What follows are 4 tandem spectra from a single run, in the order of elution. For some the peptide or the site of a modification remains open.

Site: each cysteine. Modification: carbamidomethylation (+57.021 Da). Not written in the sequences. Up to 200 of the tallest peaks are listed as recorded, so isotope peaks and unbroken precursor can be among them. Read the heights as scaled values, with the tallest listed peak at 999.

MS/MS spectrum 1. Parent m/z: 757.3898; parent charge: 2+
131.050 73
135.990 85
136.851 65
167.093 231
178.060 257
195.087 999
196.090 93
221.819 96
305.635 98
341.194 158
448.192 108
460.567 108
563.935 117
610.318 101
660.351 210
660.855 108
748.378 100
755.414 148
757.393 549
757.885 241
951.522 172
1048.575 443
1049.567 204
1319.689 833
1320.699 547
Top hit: GHPSSPPVVDTVHGK - high, 90%
Assigned peaks:
  167.093 a2
  195.087 b2
  196.090 b2 M+1
  341.194 y3
  448.192 b5-H2O
  660.351 y13++
  660.855 y13++ M+1
  748.378 parent-H2O++
  757.393 parent++
  951.522 y9
  1048.575 y10
  1319.689 y13
  1320.699 y13 M+1

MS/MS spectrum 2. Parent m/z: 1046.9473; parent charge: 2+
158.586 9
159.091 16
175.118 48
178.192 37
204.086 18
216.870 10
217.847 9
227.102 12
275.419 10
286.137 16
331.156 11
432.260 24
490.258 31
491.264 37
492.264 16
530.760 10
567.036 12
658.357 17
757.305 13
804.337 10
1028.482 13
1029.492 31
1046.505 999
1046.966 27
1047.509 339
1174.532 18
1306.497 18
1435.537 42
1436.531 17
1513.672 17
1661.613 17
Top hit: IGDMYSHDGNTDEPEWVK - high, 90%
Assigned peaks:
  159.091 immonium W
  286.137 b3
  432.260 y3
  658.357 y5
  804.337 b7
  1174.532 y10
  1306.497 b12
  1435.537 b13
  1436.531 b13 M+1
  1513.672 y13
  1661.613 b15

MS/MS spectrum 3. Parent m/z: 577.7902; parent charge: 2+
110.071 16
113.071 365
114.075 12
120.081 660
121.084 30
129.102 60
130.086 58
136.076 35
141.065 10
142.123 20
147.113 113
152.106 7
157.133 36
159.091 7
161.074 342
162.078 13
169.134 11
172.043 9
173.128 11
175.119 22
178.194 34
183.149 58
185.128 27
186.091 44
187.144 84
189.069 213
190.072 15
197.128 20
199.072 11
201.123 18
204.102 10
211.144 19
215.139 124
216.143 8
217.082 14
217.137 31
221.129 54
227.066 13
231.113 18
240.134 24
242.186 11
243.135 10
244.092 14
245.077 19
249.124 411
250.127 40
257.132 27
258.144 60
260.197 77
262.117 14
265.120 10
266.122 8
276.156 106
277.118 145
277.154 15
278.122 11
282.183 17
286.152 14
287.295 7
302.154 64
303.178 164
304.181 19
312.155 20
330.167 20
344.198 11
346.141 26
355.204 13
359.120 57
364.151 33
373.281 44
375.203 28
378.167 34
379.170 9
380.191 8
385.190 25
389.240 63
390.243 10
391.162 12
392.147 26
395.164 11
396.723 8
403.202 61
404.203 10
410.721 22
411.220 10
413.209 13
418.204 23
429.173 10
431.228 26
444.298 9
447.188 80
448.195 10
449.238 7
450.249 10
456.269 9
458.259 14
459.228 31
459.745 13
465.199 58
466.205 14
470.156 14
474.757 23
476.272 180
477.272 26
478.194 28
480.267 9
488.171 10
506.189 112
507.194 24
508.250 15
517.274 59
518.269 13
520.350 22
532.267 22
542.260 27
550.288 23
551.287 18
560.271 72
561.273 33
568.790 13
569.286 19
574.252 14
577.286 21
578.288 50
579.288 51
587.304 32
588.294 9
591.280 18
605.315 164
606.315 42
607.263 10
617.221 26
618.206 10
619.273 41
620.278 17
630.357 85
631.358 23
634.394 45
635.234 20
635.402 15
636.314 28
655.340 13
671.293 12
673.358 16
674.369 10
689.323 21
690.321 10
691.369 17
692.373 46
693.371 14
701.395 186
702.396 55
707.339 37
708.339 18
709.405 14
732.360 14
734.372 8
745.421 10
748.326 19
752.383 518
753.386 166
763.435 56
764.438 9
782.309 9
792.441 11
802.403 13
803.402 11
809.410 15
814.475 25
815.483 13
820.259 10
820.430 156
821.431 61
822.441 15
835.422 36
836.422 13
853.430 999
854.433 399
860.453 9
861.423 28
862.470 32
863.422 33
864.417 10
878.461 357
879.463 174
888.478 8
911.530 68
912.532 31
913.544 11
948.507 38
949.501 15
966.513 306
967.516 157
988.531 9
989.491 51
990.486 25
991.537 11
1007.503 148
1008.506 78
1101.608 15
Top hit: unassigned

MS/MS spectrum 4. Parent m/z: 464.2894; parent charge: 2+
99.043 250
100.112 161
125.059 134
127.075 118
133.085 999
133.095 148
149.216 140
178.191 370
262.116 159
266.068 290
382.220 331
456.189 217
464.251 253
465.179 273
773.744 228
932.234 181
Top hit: unassigned

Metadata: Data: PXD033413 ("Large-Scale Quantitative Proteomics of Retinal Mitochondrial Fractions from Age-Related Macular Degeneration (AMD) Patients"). The sample derives from Homo sapiens. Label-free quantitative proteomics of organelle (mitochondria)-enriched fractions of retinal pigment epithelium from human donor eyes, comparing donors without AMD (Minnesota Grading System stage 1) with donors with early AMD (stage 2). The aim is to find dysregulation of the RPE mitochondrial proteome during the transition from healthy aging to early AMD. Sample details: material: retinal pigment epithelium, organelle-enriched fraction; clinical group: early AMD (Minnesota Grading System stage 2). The protein sample was treated with trypsin for digestion. Instrument used: Orbitrap Fusion Lumos.